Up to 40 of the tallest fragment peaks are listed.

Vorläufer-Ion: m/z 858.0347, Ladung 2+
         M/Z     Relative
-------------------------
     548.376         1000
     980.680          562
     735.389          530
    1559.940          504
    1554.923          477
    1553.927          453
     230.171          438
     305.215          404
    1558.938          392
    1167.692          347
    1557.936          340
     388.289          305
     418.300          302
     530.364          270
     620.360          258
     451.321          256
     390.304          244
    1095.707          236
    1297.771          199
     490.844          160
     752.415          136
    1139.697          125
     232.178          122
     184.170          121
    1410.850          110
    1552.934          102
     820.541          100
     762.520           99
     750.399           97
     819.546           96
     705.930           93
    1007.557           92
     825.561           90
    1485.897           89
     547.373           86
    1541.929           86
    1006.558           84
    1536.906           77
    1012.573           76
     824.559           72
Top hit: (tmtpro)-LSDDK(tmtpro)PK(tmtpro)
How sure: confident, 99%
PTMs: a TMTpro tag on the N-terminus, a TMTpro tag on K5 and a TMTpro tag on K7
Intensity explained: 50%
Bond coverage: 5 of 6
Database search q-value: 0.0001
Taxon: Mus musculus
Order not fixed by the main ion series: S2-D3
Fragment matches: 305.215 -> tag ion, 390.304 -> a1, 418.300 -> b1, 451.321 -> y1, 530.364 -> y2-H2O, 548.376 -> y2, 620.360 -> b3, 735.389 -> b4, 750.399 -> internal SDDK(tmtpro), 980.680 -> y3, 1095.707 -> y4, 1139.697 -> a5, 1167.692 -> b5, 1297.771 -> y6

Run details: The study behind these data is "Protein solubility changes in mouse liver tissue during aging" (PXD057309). The sample was prepared from Mus musculus. Sample conditions: run type: fraction series; material: liver; fraction: 48. Digestion was done with trypsin. Spectra were acquired by HCD fragmentation; the instrument was Orbitrap Exploris 480.